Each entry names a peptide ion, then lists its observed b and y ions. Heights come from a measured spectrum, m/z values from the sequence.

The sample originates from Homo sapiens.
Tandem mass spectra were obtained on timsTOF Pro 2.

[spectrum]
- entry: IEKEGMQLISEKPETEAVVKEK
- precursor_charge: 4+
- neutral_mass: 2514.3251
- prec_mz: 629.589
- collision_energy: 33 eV
m/z	Relative	Ion
243.134	230	b2
276.155	230	y2
337.216	229	y6(2+)
404.250	194	y3
408.700	271	b7(2+)
452.261	267	y8(2+)
465.242	267	b8(2+)
500.271	142	b4
503.319	143	y4
521.784	245	b9(2+)
557.293	191	b5
565.300	201	b10(2+)
565.309	401	y10(2+)
602.387	187	y5
629.356	615	y11(2+)
629.821	96	b11(2+)
673.424	160	y6
688.333	127	b6
693.869	227	b12(2+)
693.877	292	y12(2+)
737.393	1000	y13(2+)
793.935	476	y14(2+)
802.467	163	y7
806.916	191	b14(2+)
816.392	223	b7
850.477	238	y15(2+)
857.440	229	b15(2+)
903.515	109	y8
914.507	214	y16(2+)
921.961	142	b16(2+)
929.476	85	b8
957.480	182	b17(2+)
1008.538	138	y18(2+)
1032.557	122	y9
1042.560	98	b9
1056.548	163	b19(2+)
1073.059	178	y19(2+)
1129.592	85	b10
1129.610	688	y10
1201.628	91	y21(2+)

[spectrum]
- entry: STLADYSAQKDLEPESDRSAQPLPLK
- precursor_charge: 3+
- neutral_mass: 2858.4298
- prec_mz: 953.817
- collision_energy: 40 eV
m/z	Relative	Ion
357.250	200	y3
488.235	784	b5
651.298	504	b6
719.388	88	y13(2+)
840.452	464	y15(2+)
1186.608	1000	y21(2+)
1252.101	720	b23(2+)
1336.182	520	y24(2+)
1437.770	208	y13

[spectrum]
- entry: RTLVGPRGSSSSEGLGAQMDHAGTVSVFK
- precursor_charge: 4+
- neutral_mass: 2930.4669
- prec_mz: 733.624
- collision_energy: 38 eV
m/z	Relative	Ion
294.181	1000	y2
393.250	397	y3
473.261	732	y9(2+)
480.282	272	y4
530.775	428	y10(2+)
593.320	205	b12(2+)
596.295	527	y11(2+)
657.842	634	b13(2+)
660.324	379	y12(2+)
695.843	714	y13(2+)
724.354	49	y14(2+)
737.419	397	y7
742.894	826	b15(2+)
771.405	540	b16(2+)
780.484	371	b7
806.924	581	b17(2+)
808.456	402	y8
870.953	268	b18(2+)
945.515	263	y9
993.987	357	b20(2+)
1060.542	290	y10
1062.516	411	b21(2+)
1098.601	245	b11
1154.553	103	y23(2+)
1226.604	428	b25(2+)
1319.641	750	y12
1319.654	299	b27(2+)